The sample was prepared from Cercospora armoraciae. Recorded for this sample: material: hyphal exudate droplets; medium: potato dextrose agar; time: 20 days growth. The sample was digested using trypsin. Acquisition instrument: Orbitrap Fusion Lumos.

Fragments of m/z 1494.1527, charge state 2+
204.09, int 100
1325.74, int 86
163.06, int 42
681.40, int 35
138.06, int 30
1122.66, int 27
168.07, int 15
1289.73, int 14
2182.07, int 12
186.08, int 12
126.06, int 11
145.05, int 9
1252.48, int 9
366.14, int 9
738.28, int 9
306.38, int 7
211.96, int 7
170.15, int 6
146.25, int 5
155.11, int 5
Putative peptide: unidentified
Neutral mass: 2986.291 Da